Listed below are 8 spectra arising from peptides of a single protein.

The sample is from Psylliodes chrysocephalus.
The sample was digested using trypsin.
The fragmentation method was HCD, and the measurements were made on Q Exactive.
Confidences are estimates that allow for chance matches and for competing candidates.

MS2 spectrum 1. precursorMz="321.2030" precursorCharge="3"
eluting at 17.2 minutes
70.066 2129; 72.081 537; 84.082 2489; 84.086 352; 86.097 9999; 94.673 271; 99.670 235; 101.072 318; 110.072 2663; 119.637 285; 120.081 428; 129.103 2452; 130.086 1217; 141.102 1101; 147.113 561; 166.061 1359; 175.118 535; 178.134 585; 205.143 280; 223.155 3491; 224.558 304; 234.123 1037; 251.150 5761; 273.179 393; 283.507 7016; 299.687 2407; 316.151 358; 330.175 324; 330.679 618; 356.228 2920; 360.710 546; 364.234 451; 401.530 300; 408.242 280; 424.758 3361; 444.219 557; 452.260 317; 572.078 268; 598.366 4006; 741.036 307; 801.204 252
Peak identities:
| m/z | ion |
|---|---|
| 147.113 | y1 |
| 598.366 | y5 |
| 299.687 | y5^2+ |
| 356.228 | y6^2+ |
| 424.758 | y7^2+ |
| 283.507 | y7^3+ |
| 251.150 | b2 |
| 364.234 | b3 |
| 129.103 | y1-H2O |
| 130.086 | y1-NH3 |
| 223.155 | a2 |
| 452.260 | int(PRPT) |
| 70.066 | imm P |
| 84.082 | imm K-NH3 |
| 86.097 | imm L/I |
| 110.072 | imm H |
Sequence: LHLPRPTK
Estimated probability: 0.99

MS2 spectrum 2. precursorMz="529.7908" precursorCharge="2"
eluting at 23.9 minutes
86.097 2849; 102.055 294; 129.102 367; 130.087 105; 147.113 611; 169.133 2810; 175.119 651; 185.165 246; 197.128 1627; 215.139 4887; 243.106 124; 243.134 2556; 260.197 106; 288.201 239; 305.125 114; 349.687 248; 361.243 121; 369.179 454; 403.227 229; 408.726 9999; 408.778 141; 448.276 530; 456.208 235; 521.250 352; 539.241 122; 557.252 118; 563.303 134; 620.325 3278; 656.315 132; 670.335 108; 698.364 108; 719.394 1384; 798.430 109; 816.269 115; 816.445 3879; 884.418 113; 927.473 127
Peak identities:
| m/z | ion |
|---|---|
| 147.113 | y1 |
| 260.197 | y2 |
| 361.243 | y3 |
| 448.276 | y4 |
| 563.303 | y5 |
| 620.325 | y6 |
| 719.394 | y7 |
| 816.445 | y8 |
| 408.726 | y8^2+ |
| 243.134 | b2 |
| 129.102 | y1-H2O |
| 130.087 | y1-NH3 |
| 798.430 | y8-H2O |
| 927.473 | y9-H2O |
| 215.139 | a2 |
| 169.133 | int(PV-CO) |
| 197.128 | int(PV) |
| 369.179 | int(PVGD) |
| 456.208 | int(PVGDS) |
| 557.252 | int(PVGDST) |
| 86.097 | imm L/I |
| 102.055 | imm E |
Sequence: LEPVGDSTLK
Estimated probability: 0.99

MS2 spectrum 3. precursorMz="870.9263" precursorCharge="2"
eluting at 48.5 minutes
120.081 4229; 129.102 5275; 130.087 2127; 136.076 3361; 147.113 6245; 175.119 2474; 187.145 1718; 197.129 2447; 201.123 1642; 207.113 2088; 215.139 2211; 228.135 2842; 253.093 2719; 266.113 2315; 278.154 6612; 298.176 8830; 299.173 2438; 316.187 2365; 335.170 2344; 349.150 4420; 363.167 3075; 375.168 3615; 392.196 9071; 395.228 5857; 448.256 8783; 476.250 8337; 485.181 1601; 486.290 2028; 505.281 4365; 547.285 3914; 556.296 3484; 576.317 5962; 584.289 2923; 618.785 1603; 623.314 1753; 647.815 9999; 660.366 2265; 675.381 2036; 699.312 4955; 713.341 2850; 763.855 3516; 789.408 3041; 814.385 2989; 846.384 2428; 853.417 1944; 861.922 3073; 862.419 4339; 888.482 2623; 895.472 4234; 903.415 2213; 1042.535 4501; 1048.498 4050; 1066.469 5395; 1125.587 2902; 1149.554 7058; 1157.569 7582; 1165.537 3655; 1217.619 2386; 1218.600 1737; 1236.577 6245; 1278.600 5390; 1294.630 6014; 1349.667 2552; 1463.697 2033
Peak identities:
| m/z | ion |
|---|---|
| 147.113 | y1 |
| 278.154 | y2 |
| 392.196 | y3 |
| 505.281 | y4 |
| 576.317 | y5 |
| 675.381 | y6 |
| 895.472 | y8 |
| 1042.535 | y9 |
| 1157.569 | y10 |
| 1294.630 | y11 |
| 647.815 | y11^2+ |
| 713.341 | y12^2+ |
| 763.855 | y13^2+ |
| 814.385 | y14^2+ |
| 215.139 | b2 |
| 316.187 | b3 |
| 584.289 | b5 |
| 699.312 | b6 |
| 846.384 | b7 |
| 903.415 | b8 |
| 1066.469 | b9 |
| 1165.537 | b10 |
| 1236.577 | b11 |
| 618.785 | b11^2+ |
| 1349.667 | b12 |
| 1463.697 | b13 |
| 129.102 | y1-H2O |
| 130.087 | y1-NH3 |
| 375.168 | y3-NH3 |
| 197.129 | b2-H2O |
| 298.176 | b3-H2O |
| 187.145 | a2 |
| 556.296 | a5 |
| 861.922 | p-H2O^2+ |
| 862.419 | p-NH3^2+ |
| 228.135 | int(LN) |
| 253.093 | int(HD) |
| 299.173 | int(ALN) |
| 485.181 | int(TMHD) |
| 120.081 | imm F |
| 136.076 | imm Y |
Sequence: LTTMHDFGYVALNMK
Estimated probability: 0.99

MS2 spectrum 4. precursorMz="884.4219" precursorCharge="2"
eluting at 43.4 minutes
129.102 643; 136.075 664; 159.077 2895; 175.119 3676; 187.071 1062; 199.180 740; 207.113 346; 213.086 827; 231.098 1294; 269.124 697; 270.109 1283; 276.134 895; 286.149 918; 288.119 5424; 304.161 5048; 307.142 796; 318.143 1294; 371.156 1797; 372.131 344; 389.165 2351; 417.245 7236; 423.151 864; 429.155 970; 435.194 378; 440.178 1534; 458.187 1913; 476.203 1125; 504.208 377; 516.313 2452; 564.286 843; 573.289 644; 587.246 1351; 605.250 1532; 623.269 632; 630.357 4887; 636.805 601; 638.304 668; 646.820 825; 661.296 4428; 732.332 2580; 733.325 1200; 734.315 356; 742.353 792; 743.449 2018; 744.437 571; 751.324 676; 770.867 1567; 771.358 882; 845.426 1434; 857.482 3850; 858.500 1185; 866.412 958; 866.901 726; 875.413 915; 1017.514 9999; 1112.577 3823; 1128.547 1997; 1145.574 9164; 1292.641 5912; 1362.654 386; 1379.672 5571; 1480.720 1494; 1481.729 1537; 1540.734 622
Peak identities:
| m/z | ion |
|---|---|
| 175.119 | y1 |
| 304.161 | y2 |
| 417.245 | y3 |
| 516.313 | y4 |
| 630.357 | y5 |
| 857.482 | y7 |
| 1017.514 | y8 |
| 1145.574 | y9 |
| 573.289 | y9^2+ |
| 1292.641 | y10 |
| 646.820 | y10^2+ |
| 1379.672 | y11 |
| 1480.720 | y12 |
| 159.077 | b2 |
| 288.119 | b3 |
| 389.165 | b4 |
| 476.203 | b5 |
| 623.269 | b6 |
| 751.324 | b7 |
| 286.149 | y2-H2O |
| 1128.547 | y9-NH3 |
| 564.286 | y9-H2O^2+ |
| 1362.654 | y11-NH3 |
| 270.109 | b3-H2O |
| 371.156 | b4-H2O |
| 458.187 | b5-H2O |
| 605.250 | b6-H2O |
| 875.413 | p-H2O^2+ |
| 187.071 | int(GE) |
| 213.086 | int(ET-H2O) |
| 231.098 | int(ET) |
| 276.134 | int(FQ) |
| 1481.729 | y12 iso1 |
Sequence: TGETSFQC[Carbamidomethyl]NLNVIER
Estimated probability: 0.99

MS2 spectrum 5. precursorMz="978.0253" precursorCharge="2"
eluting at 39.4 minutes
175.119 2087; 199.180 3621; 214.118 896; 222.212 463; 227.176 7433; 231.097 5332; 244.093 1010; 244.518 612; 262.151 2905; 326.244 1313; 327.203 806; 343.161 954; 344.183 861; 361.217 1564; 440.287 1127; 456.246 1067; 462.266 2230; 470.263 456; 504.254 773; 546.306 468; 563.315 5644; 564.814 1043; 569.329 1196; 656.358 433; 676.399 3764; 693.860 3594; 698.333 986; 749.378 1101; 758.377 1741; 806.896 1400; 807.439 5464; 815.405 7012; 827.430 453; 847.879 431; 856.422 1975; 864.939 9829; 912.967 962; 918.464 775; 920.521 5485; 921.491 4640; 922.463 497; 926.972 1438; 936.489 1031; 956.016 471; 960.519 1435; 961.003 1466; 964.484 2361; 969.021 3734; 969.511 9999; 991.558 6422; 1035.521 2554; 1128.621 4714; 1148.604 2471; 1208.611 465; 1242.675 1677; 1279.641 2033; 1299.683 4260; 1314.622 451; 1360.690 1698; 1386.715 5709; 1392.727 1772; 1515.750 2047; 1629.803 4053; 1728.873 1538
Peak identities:
| m/z | ion |
|---|---|
| 175.119 | y1 |
| 262.151 | y2 |
| 361.217 | y3 |
| 462.266 | y4 |
| 563.315 | y5 |
| 676.399 | y6 |
| 807.439 | y7 |
| 920.521 | y8 |
| 991.558 | y9 |
| 1128.621 | y10 |
| 564.814 | y10^2+ |
| 1299.683 | y12 |
| 1386.715 | y13 |
| 693.860 | y13^2+ |
| 1515.750 | y14 |
| 758.377 | y14^2+ |
| 1629.803 | y15 |
| 815.405 | y15^2+ |
| 1728.873 | y16 |
| 864.939 | y16^2+ |
| 227.176 | b2 |
| 326.244 | b3 |
| 440.287 | b4 |
| 569.329 | b5 |
| 656.358 | b6 |
| 827.430 | b8 |
| 964.484 | b9 |
| 1035.521 | b10 |
| 1148.604 | b11 |
| 1279.641 | b12 |
| 1392.727 | b13 |
| 749.378 | y14-H2O^2+ |
| 806.896 | y15-NH3^2+ |
| 856.422 | y16-NH3^2+ |
| 912.967 | y17-NH3^2+ |
| 199.180 | a2 |
| 936.489 | a9 |
| 969.021 | p-H2O^2+ |
| 969.511 | p-NH3^2+ |
| 214.118 | int(VN) |
| 244.093 | int(NE) |
| 327.203 | int(LVN) |
| 343.161 | int(VNE) |
| 456.246 | int(LVNE) |
Sequence: ILVNESGNHALMITTVSR
Estimated probability: 0.99

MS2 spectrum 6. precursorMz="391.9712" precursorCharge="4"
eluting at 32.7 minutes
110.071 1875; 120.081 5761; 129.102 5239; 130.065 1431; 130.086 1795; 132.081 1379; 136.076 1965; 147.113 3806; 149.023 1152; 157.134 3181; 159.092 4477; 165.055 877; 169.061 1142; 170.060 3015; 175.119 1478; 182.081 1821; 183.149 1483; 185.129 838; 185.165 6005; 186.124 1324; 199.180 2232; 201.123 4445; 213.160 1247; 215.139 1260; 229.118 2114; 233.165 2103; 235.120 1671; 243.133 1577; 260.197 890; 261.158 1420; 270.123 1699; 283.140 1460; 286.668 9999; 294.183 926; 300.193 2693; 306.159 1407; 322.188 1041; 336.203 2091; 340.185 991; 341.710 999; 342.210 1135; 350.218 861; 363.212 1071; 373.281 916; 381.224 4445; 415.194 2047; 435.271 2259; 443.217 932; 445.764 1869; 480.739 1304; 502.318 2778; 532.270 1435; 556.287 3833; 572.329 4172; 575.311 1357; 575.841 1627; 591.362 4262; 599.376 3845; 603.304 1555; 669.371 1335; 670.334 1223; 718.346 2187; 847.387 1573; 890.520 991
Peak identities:
| m/z | ion |
|---|---|
| 147.113 | y1 |
| 381.224 | y3 |
| 591.362 | y5 |
| 890.520 | y8 |
| 445.764 | y8^2+ |
| 575.841 | y10^2+ |
| 229.118 | b2 |
| 415.194 | b3 |
| 129.102 | y1-H2O |
| 130.086 | y1-NH3 |
| 363.212 | y3-H2O |
| 201.123 | a2 |
| 110.071 | imm H |
| 120.081 | imm F |
| 159.092 | imm W |
Sequence: VEWFLNGKPLPHK
Estimated probability: 0.99

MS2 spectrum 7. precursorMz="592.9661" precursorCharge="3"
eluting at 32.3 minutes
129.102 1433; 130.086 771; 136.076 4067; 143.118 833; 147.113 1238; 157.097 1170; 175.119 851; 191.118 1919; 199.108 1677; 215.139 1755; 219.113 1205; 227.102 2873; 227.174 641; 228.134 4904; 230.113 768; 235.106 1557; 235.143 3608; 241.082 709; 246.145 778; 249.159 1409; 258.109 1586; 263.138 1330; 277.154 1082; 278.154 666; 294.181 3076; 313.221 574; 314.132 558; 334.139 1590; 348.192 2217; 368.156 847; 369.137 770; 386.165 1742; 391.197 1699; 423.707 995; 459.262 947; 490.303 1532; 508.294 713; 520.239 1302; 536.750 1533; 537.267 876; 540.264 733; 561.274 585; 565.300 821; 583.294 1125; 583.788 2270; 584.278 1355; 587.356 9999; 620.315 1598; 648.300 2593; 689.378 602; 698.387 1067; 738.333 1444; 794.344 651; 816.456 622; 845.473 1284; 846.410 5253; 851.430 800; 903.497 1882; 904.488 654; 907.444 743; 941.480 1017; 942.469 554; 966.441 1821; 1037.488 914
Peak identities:
| m/z | ion |
|---|---|
| 147.113 | y1 |
| 294.181 | y2 |
| 490.303 | y4 |
| 587.356 | y5 |
| 816.456 | y7 |
| 903.497 | y8 |
| 565.300 | y10^2+ |
| 263.138 | b2 |
| 391.197 | b3 |
| 520.239 | b4 |
| 648.300 | b5 |
| 129.102 | y1-H2O |
| 130.086 | y1-NH3 |
| 277.154 | y2-NH3 |
| 698.387 | y6-NH3 |
| 620.315 | y11-H2O^2+ |
| 235.143 | a2 |
| 314.132 | int(PES) |
| 368.156 | int(QEQ-H2O) |
| 386.165 | int(QEQ) |
| 136.076 | imm Y |
Sequence: YVQEQPESTQPPVFK
Estimated probability: 0.99

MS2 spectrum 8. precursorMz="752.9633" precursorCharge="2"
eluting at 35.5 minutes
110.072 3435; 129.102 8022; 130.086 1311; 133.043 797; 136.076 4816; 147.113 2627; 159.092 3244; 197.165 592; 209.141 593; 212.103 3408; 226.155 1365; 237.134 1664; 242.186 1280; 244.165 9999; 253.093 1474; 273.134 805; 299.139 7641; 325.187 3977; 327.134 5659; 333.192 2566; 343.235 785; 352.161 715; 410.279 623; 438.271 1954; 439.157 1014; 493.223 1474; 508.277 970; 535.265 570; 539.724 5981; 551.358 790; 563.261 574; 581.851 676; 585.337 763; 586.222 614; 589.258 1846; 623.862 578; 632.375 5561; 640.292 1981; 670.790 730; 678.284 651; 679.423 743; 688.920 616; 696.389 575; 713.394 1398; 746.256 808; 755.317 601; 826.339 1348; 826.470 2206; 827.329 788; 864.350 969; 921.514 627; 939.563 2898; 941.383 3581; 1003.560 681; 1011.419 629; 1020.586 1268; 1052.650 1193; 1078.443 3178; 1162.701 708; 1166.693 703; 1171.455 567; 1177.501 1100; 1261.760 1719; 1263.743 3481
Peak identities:
| m/z | ion |
|---|---|
| 147.113 | y1 |
| 244.165 | y2 |
| 343.235 | y3 |
| 585.337 | y5 |
| 713.394 | y6 |
| 939.563 | y8 |
| 1052.650 | y9 |
| 1166.693 | y10 |
| 1263.743 | y11 |
| 632.375 | y11^2+ |
| 688.920 | y12^2+ |
| 242.186 | b2 |
| 1162.701 | b10 |
| 581.851 | b10^2+ |
| 1261.760 | b11 |
| 129.102 | y1-H2O |
| 130.086 | y1-NH3 |
| 226.155 | y2-H2O |
| 623.862 | y11-NH3^2+ |
| 325.187 | int(LPN) |
| 438.271 | int(LPNI) |
| 551.358 | int(PNIIL) |
Sequence: KLPNIILQNQVPK
Estimated probability: 0.99

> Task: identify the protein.
Titin (PSYICH_LOCUS13344, A0A9P0D1M7).